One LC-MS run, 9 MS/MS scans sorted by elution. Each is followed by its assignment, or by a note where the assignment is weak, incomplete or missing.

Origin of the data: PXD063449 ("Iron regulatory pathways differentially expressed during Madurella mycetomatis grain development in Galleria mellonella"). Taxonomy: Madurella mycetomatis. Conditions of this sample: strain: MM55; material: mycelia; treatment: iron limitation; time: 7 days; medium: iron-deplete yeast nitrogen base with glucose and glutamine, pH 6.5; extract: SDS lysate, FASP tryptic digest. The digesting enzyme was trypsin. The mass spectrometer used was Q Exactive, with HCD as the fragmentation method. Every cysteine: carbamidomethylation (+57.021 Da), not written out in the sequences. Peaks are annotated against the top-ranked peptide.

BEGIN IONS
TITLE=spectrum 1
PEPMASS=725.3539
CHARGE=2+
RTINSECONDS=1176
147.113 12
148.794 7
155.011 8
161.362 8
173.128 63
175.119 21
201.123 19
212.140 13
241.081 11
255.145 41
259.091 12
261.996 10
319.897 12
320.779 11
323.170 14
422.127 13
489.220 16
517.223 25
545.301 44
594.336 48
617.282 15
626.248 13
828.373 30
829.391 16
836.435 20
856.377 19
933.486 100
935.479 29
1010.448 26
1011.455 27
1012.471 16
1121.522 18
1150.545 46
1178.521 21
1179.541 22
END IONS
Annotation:
175.119 y1
255.145 y2-NH3
323.170 int. APGP
517.223 b5
545.301 y11++
594.336 y6
836.435 y9
856.377 b9
933.486 y10
1010.448 b11
1011.455 b11 isotope
1150.545 a13
1178.521 b13
Candidate sequences:
#1 GGMDRPGNAPGPAPR (confidence 99%)
Theoretical neutral mass: 1448.6943 Da; Protein's organism: Madurella mycetomatis; Neutral mass: 1448.693 Da; Peptide ends: one end was not made by the enzyme; Stretches of unproven order: G1-D4, G7-A9, P10-G11, P12-A13

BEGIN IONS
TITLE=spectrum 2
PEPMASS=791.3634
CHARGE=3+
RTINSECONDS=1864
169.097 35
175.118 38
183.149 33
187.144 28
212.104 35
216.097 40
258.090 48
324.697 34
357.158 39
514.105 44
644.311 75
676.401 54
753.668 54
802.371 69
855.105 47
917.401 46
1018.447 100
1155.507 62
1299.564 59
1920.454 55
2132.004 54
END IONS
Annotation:
175.118 y1
183.149 a2
212.104 int. PN
644.311 y6
802.371 y8
917.401 y9
1018.447 y10
1155.507 y11
1299.564 y13
Candidate sequences:
#1 LPPNEMLEFSGHTDSAHSGSTR picked at isotope +2 (confidence 75%)
#2 LPPN(deam)EMLEFSGHTDSAHSGSTR picked at isotope +1 (confidence 15%)
The 1 Da shift has two readings: isotope or deamidation.
Protein's organism: Madurella mycetomatis; Neutral mass: 2371.068 Da (M+2 peak)

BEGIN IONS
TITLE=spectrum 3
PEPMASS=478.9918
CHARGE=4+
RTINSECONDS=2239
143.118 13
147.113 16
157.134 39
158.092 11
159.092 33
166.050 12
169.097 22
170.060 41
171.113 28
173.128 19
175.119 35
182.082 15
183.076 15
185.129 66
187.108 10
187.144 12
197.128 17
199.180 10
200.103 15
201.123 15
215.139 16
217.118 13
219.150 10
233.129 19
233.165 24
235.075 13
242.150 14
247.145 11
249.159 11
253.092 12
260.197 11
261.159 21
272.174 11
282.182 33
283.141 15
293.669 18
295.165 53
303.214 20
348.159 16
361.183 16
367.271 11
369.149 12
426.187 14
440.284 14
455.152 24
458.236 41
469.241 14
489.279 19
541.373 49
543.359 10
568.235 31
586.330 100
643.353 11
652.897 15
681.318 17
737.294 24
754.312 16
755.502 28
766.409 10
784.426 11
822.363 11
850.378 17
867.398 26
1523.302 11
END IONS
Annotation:
147.113 y1
159.092 imm(W)
272.174 a2
293.669 y5++
303.214 y2
455.152 int. SDHD
489.279 y4
586.330 y5
754.312 b6
766.409 y7-H2O
784.426 y7
867.398 b7
Candidate sequences:
#1 WLSDHDIPYPTPADRK picked at isotope +2 (confidence 90%)
Theoretical neutral mass: 1909.9323 Da; Protein's organism: Madurella mycetomatis; Neutral mass: 1911.938 Da (M+2 peak); Stretches of unproven order: W1-D6, P8-Y9, P10-T11, A13-D14

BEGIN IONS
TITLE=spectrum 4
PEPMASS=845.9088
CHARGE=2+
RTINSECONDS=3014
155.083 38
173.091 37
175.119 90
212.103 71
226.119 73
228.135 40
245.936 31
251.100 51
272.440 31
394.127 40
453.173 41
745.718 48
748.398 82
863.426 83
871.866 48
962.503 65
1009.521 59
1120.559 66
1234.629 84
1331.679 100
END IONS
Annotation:
155.083 b2-H2O
173.091 b2
175.119 y1
212.103 int. PN
226.119 b3-H2O
748.398 y6
863.426 y7
962.503 y8
1120.559 y10
1234.629 y11
1331.679 y12
Candidate sequences:
#1 ATADPNSAVDISLMER picked at isotope +1 (confidence 99%)
Theoretical neutral mass: 1688.8039 Da; Protein's organism: Madurella mycetomatis; Neutral mass: 1689.803 Da (M+1 peak); Stretches of unproven order: A1-T2, A3-D4, S7-A8, I11-E15

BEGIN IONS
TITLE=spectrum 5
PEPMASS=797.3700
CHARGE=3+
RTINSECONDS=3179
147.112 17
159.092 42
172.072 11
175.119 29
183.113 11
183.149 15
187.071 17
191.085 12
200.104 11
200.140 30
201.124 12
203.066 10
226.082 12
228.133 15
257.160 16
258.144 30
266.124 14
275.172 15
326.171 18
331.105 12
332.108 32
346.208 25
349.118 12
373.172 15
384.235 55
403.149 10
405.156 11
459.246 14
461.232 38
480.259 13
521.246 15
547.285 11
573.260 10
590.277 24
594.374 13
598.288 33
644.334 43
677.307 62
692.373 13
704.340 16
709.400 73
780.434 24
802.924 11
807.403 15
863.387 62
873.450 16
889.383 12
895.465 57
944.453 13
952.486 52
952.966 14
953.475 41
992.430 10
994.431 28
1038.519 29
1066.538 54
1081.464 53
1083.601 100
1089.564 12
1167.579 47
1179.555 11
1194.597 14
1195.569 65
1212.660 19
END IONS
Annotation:
147.112 y1
159.092 imm(W)
172.072 int. GN
183.113 int. IS-H2O
187.071 int. DA
200.104 int. AQ
200.140 a2
201.124 int. IS
228.133 b2
257.160 y2-H2O
258.144 y2-NH3
275.172 y2
326.171 int. PLD
332.108 int. SED
346.208 y3
384.235 b3
405.156 int. SMW
461.232 y4
590.277 y5
594.374 b5
598.288 b11++
677.307 y6
692.373 b6-NH3
709.400 b6
780.434 b7
863.387 y7
895.465 b8
952.486 b9
994.431 y8
1066.538 b10
1081.464 y9
1167.579 a11
1195.569 b11
Candidate sequences:
#1 NLRPLDADGNEISMWSEDAQK picked at isotope +1 (confidence 90%)
Theoretical neutral mass: 2388.1016 Da; Protein's organism: Madurella mycetomatis; Neutral mass: 2389.088 Da (M+1 peak); Stretches of unproven order: N1-L2, P4-L5

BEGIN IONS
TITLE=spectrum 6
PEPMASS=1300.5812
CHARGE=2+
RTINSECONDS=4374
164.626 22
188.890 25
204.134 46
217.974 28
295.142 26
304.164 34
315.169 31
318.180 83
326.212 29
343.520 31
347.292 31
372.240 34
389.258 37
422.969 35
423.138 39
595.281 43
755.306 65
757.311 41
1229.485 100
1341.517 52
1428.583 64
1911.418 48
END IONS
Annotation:
204.134 y2
315.169 y3-H2O
318.180 b3
423.138 int. CDF
595.281 y5
755.306 y6
1229.485 y12
1428.583 y14
Candidate sequences:
#1 LGFVLDAYYQAQGGDSSACDFEGK picked at isotope +2 (confidence 90%)
Theoretical neutral mass: 2597.1380 Da; Protein's organism: Madurella mycetomatis; Neutral mass: 2599.148 Da (M+2 peak); Stretches of unproven order: L1-F3, V4-Q10, A11-Q12, G13-A18, D20-E22, G23-K24

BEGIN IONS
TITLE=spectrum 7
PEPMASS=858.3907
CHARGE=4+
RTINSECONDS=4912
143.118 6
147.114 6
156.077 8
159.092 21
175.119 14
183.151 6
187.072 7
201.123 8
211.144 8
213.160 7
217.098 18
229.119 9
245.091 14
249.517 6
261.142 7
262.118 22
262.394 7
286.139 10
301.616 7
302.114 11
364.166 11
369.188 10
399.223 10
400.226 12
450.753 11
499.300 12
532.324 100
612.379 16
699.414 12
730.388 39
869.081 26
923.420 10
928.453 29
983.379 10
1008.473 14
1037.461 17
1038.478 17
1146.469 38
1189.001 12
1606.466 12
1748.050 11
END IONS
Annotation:
159.092 imm(W)
175.119 y1
245.091 b2-NH3
262.118 b2
369.188 int. DRP
450.753 y7++
532.324 y4
730.388 y12++
869.081 y22+++
Candidate sequences:
#1 FNFDWDPDDDTSRPFDPIYADRPDPLFR picked at isotope +1 (confidence 60%)
#2 something else (confidence 40%)
Neutral mass: 3429.534 Da (M+1 peak)

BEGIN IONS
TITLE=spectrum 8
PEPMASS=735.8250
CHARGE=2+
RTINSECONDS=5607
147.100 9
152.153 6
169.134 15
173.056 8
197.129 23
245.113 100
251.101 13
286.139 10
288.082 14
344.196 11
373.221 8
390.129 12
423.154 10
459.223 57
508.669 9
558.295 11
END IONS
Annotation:
173.056 b2
245.113 y2
286.139 int. DVA
288.082 b3
344.196 int. FPV
459.223 int. PVFD
558.295 int. PVFDV
Candidate sequences:
#1 GDDYFPVFDVAPE (confidence 65%)
#2 something else (confidence 35%)
Neutral mass: 1469.635 Da

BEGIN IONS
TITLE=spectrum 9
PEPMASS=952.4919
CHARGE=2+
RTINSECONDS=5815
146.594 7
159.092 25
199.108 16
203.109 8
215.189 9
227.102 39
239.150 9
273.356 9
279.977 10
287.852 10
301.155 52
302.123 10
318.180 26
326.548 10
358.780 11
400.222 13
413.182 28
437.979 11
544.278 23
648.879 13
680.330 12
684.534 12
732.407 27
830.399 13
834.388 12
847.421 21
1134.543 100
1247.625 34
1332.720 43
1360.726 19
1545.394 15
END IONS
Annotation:
159.092 imm(W)
199.108 int. PE-CO
227.102 int. PE
239.150 b2-NH3
318.180 y2
413.182 int. PEW
544.278 y4
732.407 b6
830.399 b7-NH3
847.421 b7
1134.543 b10
1247.625 b11
1332.720 a12
1360.726 b12
Candidate sequences:
#1 RVFITDDATDLIPEWL (confidence 90%)
Theoretical neutral mass: 1902.9727 Da; Protein's organism: Madurella mycetomatis; Neutral mass: 1902.969 Da; Peptide ends: one end was not made by the enzyme; Stretches of unproven order: R1-D6, A8-D10, P13-E14, W15-L16